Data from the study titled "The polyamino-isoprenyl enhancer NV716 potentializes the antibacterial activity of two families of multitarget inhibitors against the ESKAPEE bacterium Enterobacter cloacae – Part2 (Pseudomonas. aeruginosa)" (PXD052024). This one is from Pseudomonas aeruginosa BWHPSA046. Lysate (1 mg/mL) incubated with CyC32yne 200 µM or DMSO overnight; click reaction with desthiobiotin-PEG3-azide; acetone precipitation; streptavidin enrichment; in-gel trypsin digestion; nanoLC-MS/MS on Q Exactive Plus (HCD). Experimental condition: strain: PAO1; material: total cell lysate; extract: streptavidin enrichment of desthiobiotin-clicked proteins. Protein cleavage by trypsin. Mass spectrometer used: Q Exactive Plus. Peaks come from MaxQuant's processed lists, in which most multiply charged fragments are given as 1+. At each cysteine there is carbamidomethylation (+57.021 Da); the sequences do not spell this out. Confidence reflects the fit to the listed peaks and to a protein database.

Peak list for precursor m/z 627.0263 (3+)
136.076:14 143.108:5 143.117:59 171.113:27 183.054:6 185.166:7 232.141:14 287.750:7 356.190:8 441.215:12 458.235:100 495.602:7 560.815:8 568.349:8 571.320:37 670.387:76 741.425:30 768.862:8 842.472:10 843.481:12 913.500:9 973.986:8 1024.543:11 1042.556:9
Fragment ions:
- 232.141: y2
- 458.235: y4
- 571.320: y5
- 670.387: y6
- 741.425: y7
- 842.472: y8
- 1042.556: y10
- 171.113: b2
- 356.190: b5
- 1024.543: y10-H2O
- 143.117: a2
Peptide candidates:
  AVGGAGLVIVEATAVLPEGR 0.99
Elemental formula: C83H143N23O26
Error: -0.2 ppm
Explained intensity: 78%
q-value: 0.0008
Neutral mass: 1878.057 Da